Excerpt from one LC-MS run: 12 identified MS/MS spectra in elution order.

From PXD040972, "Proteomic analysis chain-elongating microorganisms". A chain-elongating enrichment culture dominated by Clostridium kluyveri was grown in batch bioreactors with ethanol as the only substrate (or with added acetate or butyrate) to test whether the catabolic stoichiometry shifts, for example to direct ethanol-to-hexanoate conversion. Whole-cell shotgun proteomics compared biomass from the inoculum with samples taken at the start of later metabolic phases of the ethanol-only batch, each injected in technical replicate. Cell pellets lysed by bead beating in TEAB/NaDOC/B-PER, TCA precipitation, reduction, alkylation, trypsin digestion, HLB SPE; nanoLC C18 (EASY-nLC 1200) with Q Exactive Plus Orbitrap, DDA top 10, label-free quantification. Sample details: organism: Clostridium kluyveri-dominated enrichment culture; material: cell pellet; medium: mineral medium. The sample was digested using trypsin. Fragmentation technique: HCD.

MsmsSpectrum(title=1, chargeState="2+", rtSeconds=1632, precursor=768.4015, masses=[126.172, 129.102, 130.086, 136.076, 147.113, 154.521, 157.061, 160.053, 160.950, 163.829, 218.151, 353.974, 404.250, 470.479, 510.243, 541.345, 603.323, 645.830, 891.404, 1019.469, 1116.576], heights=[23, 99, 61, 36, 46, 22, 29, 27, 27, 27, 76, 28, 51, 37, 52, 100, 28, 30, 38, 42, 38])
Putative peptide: KGAYNYNHALSVAK, 0.90
Monoisotopic mass: 1534.7892 Da | Cleavages seen: 5 of 13
Fragment assignments: y1 (147.113), y2 (218.151), y4 (404.250), y10 (1116.576), b9 (1019.469), b9^2+ (510.243), y1-H2O (129.102), y1-NH3 (130.086), Y immonium (136.076)

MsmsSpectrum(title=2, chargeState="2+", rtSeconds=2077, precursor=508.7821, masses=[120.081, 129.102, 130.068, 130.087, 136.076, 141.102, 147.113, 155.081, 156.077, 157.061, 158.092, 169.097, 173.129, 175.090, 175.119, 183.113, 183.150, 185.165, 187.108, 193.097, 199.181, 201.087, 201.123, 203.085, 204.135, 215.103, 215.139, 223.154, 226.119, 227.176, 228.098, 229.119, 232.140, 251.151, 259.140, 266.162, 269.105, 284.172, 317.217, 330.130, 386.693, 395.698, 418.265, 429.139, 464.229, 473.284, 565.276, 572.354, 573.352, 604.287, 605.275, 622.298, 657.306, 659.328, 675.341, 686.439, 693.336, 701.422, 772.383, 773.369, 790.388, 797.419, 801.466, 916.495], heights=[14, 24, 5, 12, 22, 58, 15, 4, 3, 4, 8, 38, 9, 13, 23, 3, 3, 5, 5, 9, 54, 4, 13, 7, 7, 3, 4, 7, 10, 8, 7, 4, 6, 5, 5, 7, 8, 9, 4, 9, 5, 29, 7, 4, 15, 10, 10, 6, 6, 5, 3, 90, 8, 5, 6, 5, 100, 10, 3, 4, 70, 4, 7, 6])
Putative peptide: LIPAGTGMTR, 0.99
Monoisotopic mass: 1015.5485 Da | Cleavages seen: 6 of 9
Fragment assignments: y1 (175.119), y4 (464.229), y5 (565.276), y6 (622.298), y7 (693.336), y8 (790.388), y8^2+ (395.698), b2 (227.176), y1-NH3 (158.092), y2-NH3 (259.140), y6-H2O (604.287), y6-NH3 (605.275), y8-H2O (772.383), y8-NH3 (773.369), y8-H2O^2+ (386.693), a2 (199.181), int PA-CO (141.102), int PA (169.097), int PAG (226.119)

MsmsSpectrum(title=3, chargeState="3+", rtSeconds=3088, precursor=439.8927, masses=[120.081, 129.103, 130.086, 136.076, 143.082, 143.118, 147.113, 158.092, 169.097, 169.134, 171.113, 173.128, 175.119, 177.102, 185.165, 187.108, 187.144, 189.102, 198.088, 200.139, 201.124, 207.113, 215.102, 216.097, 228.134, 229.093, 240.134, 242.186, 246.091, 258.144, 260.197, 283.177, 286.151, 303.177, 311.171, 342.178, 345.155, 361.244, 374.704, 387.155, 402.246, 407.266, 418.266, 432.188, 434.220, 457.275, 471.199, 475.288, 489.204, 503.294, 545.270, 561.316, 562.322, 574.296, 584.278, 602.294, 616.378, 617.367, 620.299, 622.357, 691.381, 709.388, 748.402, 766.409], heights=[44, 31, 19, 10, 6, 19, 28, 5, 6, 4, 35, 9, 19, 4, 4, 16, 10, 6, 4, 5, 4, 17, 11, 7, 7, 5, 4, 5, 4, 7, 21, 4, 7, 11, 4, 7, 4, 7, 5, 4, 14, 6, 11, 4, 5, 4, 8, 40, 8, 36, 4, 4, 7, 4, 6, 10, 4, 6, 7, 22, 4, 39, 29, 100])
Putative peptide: VDVDGDTLTVQR, 0.99
Monoisotopic mass: 1316.6572 Da | Cleavages seen: 6 of 11
Fragment assignments: y1 (175.119), y2 (303.177), y3 (402.246), y4 (503.294), y5 (616.378), b2 (215.102), y1-NH3 (158.092), y2-NH3 (286.151), a2 (187.108), precursor-NH3^3+ (434.220)

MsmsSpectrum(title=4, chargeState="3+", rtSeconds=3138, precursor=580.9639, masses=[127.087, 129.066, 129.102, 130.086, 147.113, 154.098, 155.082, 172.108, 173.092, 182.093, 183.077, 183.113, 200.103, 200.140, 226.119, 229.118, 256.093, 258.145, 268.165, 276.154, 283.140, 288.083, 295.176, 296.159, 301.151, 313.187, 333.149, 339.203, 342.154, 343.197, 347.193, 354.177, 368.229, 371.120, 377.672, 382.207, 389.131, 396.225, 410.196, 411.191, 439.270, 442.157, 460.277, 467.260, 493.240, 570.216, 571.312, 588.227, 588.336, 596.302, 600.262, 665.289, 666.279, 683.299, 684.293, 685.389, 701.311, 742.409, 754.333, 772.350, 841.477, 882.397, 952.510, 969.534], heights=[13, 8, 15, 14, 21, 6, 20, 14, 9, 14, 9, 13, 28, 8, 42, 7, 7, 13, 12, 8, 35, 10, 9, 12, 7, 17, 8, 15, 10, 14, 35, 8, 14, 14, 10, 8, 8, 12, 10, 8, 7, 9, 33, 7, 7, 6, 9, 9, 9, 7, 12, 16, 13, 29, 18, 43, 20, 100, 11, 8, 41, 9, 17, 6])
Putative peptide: QAIDGDTAQVGPQIAEK, 0.99
Monoisotopic mass: 1739.8690 Da | Cleavages seen: 13 of 16
Fragment assignments: y1 (147.113), y2 (276.154), y3 (347.193), y4 (460.277), y5 (588.336), y6 (685.389), y6^2+ (343.197), y7 (742.409), y8 (841.477), y9 (969.534), y11^2+ (571.312), b2 (200.103), b3 (313.187), b6 (600.262), b7 (701.311), b8 (772.350), y1-H2O (129.102), y1-NH3 (130.086), y2-H2O (258.145), y9-NH3 (952.510), b2-H2O (182.093), b2-NH3 (183.077), b3-H2O (295.176), b3-NH3 (296.159), b4-NH3 (411.191), b7-H2O (683.299), b8-H2O (754.333), b9-H2O (882.397), a2 (172.108), int GP-CO (127.087), int GP (155.082), int TA (173.092), int PQ (226.119), int ID (229.118), int GPQ (283.140), int DGD (288.083), int TAQ (301.151), int PQI (339.203), int QVGP (382.207), int DGDT (389.131), int GPQI (396.225)

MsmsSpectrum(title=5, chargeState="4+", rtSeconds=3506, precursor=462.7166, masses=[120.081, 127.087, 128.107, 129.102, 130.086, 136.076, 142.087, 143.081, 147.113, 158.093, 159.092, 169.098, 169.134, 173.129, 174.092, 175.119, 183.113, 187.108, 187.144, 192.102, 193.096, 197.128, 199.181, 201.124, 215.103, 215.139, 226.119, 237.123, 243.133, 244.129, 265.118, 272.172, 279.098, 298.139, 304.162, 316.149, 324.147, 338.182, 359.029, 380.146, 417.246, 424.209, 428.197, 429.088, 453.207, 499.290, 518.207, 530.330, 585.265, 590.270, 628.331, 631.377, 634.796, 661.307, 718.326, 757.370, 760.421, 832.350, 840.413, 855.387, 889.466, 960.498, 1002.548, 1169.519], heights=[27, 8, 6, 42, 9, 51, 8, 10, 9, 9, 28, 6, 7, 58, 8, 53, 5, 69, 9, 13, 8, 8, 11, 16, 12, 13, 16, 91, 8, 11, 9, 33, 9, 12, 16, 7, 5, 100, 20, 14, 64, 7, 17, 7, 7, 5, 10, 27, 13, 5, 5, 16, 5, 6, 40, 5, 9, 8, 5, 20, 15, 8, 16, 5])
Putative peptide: TYDVTVGAWHGAHDYR, 0.99
Monoisotopic mass: 1846.8387 Da | Cleavages seen: 11 of 15
Fragment assignments: y1 (175.119), y2 (338.182), y3 (453.207), y4 (590.270), y5 (661.307), y6 (718.326), y7 (855.387), y7^2+ (428.197), y10 (1169.519), y10^2+ (585.265), y11^2+ (634.796), b2 (265.118), b3 (380.146), y1-NH3 (158.093), a2 (237.123), int VT-CO (173.129), int VT-H2O (183.113), int DV-CO (187.108), int VT (201.124), int DV (215.103), int YD (279.098), int DVT-H2O (298.139), int DVT (316.149), int WH (324.147), Y immonium (136.076), W immonium (159.092)
Likely also present: AADKLEETILER [z=3] - b2 (143.081), y2 (304.162), y3 (417.246), b5 (499.290), y4 (530.330), b6 (628.331), y5 (631.377), b7 (757.370), y6 (760.421), y7 (889.466), y8 (1002.548)

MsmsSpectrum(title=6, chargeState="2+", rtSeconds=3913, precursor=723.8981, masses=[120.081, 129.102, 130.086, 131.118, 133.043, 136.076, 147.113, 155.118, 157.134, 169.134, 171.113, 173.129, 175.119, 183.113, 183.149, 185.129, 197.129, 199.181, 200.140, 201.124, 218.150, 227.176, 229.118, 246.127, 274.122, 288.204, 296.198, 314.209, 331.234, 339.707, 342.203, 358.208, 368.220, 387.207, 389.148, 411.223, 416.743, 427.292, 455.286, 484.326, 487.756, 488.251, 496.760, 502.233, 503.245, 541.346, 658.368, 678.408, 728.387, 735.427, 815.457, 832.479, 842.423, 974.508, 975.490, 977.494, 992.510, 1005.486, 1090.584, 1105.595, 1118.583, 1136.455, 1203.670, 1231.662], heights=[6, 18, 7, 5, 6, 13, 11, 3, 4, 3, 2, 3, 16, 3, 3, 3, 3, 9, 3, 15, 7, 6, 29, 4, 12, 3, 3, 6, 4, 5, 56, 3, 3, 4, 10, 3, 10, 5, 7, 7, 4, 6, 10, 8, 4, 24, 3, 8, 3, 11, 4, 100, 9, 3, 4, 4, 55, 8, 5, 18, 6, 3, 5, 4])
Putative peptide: IDIIC(+57.02)PGHGPVLR, 0.99
Monoisotopic mass: 1445.7813 Da | Cleavages seen: 10 of 12
Fragment assignments: y1 (175.119), y2 (288.204), y4 (484.326), y5 (541.346), y6 (678.408), y6^2+ (339.707), y7 (735.427), y7^2+ (368.220), y8 (832.479), y8^2+ (416.743), y9 (992.510), y9^2+ (496.760), y10 (1105.595), b2 (229.118), b3 (342.203), b4 (455.286), y8-NH3 (815.457), y9-NH3 (975.490), y9-NH3^2+ (488.251), a2 (201.124), a3 (314.209), a4 (427.292), int PV-CO (169.134), int PV (197.129), int II-CO (199.181), int II (227.176), int IC(+57.02)-CO (246.127), int IC(+57.02) (274.122), int IIC(+57.02) (387.207), int DIIC(+57.02) (502.233), C(cam) immonium (133.043)

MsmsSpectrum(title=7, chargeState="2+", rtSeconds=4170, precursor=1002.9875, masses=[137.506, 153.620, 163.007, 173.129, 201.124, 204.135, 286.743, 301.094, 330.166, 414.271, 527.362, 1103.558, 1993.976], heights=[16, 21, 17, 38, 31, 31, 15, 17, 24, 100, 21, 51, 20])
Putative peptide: SLENSGTNVTGTSDDLPIGK, 0.90
Monoisotopic mass: 2003.9647 Da | Cleavages seen: 6 of 19
Fragment assignments: y2 (204.135), y4 (414.271), y5 (527.362), y11 (1103.558), b2 (201.124), b3 (330.166), a2 (173.129)

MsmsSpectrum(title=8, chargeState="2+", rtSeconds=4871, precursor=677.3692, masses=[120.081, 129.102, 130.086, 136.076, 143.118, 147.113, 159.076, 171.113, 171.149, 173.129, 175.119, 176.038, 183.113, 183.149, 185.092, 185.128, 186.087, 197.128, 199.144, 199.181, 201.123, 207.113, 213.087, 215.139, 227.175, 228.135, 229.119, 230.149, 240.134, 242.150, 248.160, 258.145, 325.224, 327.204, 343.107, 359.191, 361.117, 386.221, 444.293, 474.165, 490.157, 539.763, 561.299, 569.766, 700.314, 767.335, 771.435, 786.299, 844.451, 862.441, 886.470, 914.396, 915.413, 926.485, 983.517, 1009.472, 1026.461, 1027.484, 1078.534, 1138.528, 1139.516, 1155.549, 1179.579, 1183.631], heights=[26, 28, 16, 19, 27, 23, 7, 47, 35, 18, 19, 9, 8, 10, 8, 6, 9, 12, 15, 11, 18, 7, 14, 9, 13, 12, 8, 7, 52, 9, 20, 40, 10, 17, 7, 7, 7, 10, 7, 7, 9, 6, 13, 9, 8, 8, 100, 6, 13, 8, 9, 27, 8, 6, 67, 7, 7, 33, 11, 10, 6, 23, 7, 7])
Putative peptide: VASLPDPIGEVTR, 0.99
Monoisotopic mass: 1352.7300 Da | Cleavages seen: 7 of 12
Fragment assignments: y1 (175.119), y5 (561.299), y7 (771.435), y7^2+ (386.221), y8 (886.470), y9 (983.517), y11 (1183.631), b2 (171.113), b3 (258.145), b3-H2O (240.134), a2 (143.118), a3 (230.149)

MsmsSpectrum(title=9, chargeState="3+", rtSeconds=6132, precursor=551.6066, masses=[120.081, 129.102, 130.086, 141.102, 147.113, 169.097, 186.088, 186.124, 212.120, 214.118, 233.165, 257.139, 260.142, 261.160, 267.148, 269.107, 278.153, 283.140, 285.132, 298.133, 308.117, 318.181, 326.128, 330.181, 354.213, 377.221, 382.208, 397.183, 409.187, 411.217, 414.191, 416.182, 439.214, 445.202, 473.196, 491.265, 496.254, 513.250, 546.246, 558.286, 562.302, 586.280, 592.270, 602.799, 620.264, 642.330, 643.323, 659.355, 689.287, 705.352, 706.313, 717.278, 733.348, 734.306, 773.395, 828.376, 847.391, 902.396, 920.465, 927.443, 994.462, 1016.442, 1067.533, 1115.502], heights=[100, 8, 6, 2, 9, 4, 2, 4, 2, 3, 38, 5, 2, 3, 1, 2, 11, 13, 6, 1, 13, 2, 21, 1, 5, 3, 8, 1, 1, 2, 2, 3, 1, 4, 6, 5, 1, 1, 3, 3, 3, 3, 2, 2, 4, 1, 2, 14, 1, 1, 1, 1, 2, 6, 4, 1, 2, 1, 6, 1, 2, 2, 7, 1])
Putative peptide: FIGMHFFNPANVMK, 0.99
Monoisotopic mass: 1651.8003 Da | Cleavages seen: 12 of 13
Fragment assignments: y1 (147.113), y2 (278.153), y3 (377.221), y4 (491.265), y5 (562.302), y6 (659.355), y6^2+ (330.181), y7 (773.395), y8 (920.465), y9 (1067.533), y10^2+ (602.799), b2 (261.160), b3 (318.181), b5 (586.280), b6 (733.348), b8 (994.462), y1-H2O (129.102), y1-NH3 (130.086), y2-H2O (260.142), y6-NH3 (642.330), a2 (233.165), a5 (558.286), a6 (705.352), int PA-CO (141.102), int PA (169.097), int AN (186.088), int NV-CO (186.124), int NV (214.118), int HF-CO (257.139), int MH (269.107), int NPA (283.140), int HF (285.132), int GMH (326.128), int PANV (382.208), int NPAN (397.183), int FFN (409.187), int IGMH (439.214), int GMHF (473.196), int PANVM (513.250), int HFFN (546.246), F immonium (120.081)

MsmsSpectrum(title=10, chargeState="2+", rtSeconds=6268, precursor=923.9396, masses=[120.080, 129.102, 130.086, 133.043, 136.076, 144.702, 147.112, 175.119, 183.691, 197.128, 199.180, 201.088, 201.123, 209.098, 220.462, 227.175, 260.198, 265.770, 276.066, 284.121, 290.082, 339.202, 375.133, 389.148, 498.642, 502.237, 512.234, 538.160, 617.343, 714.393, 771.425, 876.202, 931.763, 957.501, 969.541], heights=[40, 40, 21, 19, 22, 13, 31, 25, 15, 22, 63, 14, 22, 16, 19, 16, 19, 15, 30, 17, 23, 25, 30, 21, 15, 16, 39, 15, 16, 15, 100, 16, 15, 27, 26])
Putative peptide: ILC(+57.02)DVC(+57.02)EWPGEIDLK, 0.99
Monoisotopic mass: 1845.8641 Da | Cleavages seen: 7 of 14
Fragment assignments: y1 (147.112), y2 (260.198), y5 (617.343), y7 (771.425), y8 (957.501), b2 (227.175), b4 (502.237), y1-H2O (129.102), y1-NH3 (130.086), a2 (199.180), int C(+57.02)DV (375.133), int LC(+57.02)D (389.148), int PGEID (512.234), C(cam) immonium (133.043)

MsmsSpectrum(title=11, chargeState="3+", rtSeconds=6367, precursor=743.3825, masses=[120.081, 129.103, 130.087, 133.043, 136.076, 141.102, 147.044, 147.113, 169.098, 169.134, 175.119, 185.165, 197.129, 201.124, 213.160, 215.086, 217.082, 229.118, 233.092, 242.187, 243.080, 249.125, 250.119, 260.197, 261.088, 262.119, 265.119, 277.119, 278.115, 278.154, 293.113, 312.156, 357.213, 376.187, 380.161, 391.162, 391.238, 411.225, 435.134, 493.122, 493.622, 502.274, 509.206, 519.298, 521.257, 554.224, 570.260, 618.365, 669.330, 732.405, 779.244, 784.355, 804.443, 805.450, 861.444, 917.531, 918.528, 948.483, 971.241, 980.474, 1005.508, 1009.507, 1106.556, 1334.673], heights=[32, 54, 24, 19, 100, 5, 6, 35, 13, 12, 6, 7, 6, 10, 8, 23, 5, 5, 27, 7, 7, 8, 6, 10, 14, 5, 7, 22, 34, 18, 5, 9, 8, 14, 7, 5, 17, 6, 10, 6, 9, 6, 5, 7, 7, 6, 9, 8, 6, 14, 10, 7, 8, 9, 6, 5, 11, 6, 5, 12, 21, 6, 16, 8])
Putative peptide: YNFEVIKDITGSENVQMLK, 0.99
Monoisotopic mass: 2227.1195 Da | Cleavages seen: 14 of 18
Fragment assignments: y1 (147.113), y2 (260.197), y3 (391.238), y4 (519.298), y5 (618.365), y6 (732.405), y7 (861.444), y8 (948.483), y9 (1005.508), y10 (1106.556), y12 (1334.673), b2 (278.115), b4 (554.224), b8 (1009.507), y1-H2O (129.103), y1-NH3 (130.087), y2-H2O (242.187), y4-NH3 (502.274), b2-NH3 (261.088), a2 (250.119), int VI-CO (185.165), int EV-CO (201.124), int VI (213.160), int SE (217.082), int EV (229.118), int FE-CO (249.125), int NF (262.119), int FE (277.119), int IKD (357.213), int FEV (376.187), int NFE (391.162), F immonium (120.081), Y immonium (136.076)

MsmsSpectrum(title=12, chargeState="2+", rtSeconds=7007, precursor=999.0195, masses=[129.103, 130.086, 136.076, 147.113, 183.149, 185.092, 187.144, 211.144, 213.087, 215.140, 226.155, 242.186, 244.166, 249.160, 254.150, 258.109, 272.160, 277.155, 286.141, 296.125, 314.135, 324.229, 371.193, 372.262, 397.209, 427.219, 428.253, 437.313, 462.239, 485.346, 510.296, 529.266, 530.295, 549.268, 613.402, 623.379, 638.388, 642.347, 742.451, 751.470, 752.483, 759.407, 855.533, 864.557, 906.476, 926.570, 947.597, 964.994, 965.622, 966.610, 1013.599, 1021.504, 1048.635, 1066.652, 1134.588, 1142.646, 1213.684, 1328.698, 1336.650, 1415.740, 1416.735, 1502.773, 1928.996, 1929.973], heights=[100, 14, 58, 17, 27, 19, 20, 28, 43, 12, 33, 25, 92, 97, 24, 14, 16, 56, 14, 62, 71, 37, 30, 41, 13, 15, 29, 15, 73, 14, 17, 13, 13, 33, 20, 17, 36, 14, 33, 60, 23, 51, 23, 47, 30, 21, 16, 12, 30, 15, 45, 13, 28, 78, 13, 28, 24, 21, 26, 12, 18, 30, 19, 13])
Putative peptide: YIIGTISDLDFPLSPSMK, 0.99
Monoisotopic mass: 1996.0227 Da | Cleavages seen: 9 of 17
Fragment assignments: y1 (147.113), y4 (462.239), y5 (549.268), y7 (759.407), y8 (906.476), y9 (1021.504), y10 (1134.588), y12 (1336.650), b2 (277.155), y1-H2O (129.103), y1-NH3 (130.086), b5-H2O (530.295), a2 (249.160), int IGT-H2O (254.150), int IGT (272.160), Y immonium (136.076)